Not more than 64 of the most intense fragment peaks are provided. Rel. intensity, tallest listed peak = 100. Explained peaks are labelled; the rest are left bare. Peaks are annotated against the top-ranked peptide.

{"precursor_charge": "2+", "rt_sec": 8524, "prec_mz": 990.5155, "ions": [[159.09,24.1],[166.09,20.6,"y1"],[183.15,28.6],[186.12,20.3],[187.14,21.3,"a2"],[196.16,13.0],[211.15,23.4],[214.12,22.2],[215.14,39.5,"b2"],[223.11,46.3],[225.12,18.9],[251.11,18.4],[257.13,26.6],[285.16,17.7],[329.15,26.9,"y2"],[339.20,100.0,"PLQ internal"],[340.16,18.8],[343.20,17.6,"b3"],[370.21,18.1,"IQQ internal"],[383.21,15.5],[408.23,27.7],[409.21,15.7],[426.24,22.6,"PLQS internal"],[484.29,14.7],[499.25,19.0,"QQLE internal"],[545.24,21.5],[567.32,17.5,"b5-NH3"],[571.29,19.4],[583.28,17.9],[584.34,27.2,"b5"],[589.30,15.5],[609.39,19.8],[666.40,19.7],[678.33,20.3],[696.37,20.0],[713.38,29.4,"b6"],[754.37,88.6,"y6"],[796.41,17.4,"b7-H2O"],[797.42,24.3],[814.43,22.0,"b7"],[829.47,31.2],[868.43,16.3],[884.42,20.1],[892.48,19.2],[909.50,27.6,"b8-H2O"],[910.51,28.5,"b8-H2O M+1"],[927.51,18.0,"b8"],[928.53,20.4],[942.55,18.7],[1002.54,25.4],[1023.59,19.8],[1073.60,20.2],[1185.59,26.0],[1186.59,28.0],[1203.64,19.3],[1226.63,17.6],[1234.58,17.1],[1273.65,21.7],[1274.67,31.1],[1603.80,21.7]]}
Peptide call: TIQQLETLLGEPLQSYF, probability 99%
PTMs: none
Elemental formula: C91H142N20O29
Calculated monoisotopic mass: 1979.0252 Da
Matched intensity: 38%
Cleavages seen: 9 of 16
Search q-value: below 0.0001

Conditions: Derived from Cricetulus griseus. Conditions of this sample: strain: CHO-K1 (monoclonal antibody producing); material: cells; medium: SFM-II; treatment: temperature shift to 31 °C. Protein digestion was performed with trypsin. MS/MS on Orbitrap Eclipse, fragmentation by HCD.